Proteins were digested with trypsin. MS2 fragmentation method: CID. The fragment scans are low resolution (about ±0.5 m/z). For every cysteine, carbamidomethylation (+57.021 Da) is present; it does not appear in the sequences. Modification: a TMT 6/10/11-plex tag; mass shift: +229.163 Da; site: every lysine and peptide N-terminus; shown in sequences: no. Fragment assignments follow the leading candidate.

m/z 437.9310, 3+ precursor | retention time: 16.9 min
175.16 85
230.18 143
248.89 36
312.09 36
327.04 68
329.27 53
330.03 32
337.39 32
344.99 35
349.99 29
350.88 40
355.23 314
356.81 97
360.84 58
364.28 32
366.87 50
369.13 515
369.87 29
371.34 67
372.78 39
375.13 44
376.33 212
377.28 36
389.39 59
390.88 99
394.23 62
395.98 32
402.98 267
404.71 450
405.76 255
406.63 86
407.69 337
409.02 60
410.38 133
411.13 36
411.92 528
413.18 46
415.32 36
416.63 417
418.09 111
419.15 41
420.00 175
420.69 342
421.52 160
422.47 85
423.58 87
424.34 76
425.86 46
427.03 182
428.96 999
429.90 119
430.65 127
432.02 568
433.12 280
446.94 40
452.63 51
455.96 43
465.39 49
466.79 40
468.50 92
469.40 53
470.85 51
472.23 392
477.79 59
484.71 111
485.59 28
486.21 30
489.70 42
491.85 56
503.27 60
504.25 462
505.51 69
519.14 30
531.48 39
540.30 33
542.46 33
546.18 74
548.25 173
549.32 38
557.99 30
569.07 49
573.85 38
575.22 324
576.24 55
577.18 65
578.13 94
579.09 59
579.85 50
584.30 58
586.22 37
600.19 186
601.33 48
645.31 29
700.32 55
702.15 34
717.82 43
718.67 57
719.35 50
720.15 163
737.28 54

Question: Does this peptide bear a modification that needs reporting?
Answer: No, nothing to report.

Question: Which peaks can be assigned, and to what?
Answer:
y(4)(2+): 356.81
b(4)(2+): 369.13
y(1): 376.33
y(1) iso1: 377.28
b(5)(2+): 404.71
y(5)(2+): 420.69
p-H2O(3+): 432.02
b(2): 472.23
y(2): 504.25
y(3): 575.22
y(3) iso1: 576.24
b(3): 600.19
b(3) iso1: 601.33
b(4): 737.28

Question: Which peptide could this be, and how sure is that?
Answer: LEQHAQK (confidence 99%)

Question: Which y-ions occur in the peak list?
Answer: y1, y2, y3, y4 and y5.